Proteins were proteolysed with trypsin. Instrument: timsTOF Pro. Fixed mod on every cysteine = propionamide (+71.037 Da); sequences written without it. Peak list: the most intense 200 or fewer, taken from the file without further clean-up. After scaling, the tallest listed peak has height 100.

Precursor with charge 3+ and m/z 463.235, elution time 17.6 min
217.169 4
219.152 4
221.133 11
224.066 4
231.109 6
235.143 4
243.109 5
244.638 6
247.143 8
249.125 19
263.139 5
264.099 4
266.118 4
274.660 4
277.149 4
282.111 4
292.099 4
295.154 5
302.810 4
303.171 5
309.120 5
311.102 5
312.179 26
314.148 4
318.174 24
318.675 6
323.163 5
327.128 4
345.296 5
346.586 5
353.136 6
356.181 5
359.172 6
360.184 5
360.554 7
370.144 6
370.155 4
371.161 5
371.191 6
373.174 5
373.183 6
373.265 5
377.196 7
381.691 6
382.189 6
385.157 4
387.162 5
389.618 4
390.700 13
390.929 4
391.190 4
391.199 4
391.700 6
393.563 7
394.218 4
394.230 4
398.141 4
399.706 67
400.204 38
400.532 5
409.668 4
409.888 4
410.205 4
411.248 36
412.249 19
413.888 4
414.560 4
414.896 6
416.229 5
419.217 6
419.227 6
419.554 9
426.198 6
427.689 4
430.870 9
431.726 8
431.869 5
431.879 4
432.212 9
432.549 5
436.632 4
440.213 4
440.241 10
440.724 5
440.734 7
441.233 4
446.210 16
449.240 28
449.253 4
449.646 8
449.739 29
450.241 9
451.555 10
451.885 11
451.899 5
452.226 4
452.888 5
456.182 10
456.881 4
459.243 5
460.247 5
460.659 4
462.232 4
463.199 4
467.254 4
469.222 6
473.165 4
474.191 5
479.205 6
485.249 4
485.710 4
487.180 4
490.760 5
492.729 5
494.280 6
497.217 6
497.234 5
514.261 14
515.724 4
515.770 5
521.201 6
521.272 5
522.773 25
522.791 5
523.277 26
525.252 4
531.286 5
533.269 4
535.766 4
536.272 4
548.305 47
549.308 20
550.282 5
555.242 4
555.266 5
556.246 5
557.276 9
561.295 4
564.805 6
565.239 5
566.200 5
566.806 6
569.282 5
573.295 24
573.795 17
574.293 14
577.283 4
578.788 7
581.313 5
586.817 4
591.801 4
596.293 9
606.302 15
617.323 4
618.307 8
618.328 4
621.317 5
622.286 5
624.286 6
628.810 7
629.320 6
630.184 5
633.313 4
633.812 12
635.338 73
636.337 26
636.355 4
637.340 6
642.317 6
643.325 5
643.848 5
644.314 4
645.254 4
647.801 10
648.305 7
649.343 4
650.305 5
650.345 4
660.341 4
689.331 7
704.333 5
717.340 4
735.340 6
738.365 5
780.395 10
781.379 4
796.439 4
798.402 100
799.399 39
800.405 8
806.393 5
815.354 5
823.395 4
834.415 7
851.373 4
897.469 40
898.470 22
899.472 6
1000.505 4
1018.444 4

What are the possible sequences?
1. NQTFVYSHVHR [very strong, 99%]

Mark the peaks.
- internal VY-CO, 235.14
- b2, 243.11
- internal FV, 247.14
- internal TF, 249.13
- internal VY, 263.14
- y4++, 274.66
- y2-NH3, 295.15
- y2, 312.18
- y5++, 318.17
- y5++ M+1, 318.68
- b3-NH3, 327.13
- y6-H2O++, 390.70
- y6-NH3++, 391.19
- y6-H2O++ M+1, 391.20
- y3-NH3, 394.22
- y6++, 399.71
- y6++ M+1, 400.20
- internal FVY, 410.21
- y3, 411.25
- y3 M+1, 412.25
- y7-H2O++, 440.24
- y7-NH3++, 440.72
- y7++, 449.24
- y7++ M+1, 449.74
- y7++ M+2, 450.24
- b4-NH3, 474.19
- y8-NH3++, 514.26
- y8++, 522.77
- y8++ M+1, 523.28
- y4-NH3, 531.29
- y4, 548.31
- y4 M+1, 549.31
- y9++, 573.30
- y9++ M+1, 573.80
- y9++ M+2, 574.29
- y5-H2O, 617.32
- y5-NH3, 618.31
- y10-NH3++, 628.81
- y5, 635.34
- y5 M+1, 636.34
- y5 M+2, 637.34
- b6-H2O, 735.34
- y6-H2O, 780.40
- y6-NH3, 781.38
- y6, 798.40
- y6 M+1, 799.40
- y6 M+2, 800.41
- y7, 897.47
- y7 M+1, 898.47
- y7 M+2, 899.47

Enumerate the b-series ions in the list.
b2.

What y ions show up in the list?
y2, y3, y4, y5, y6, y7, y8 and y9.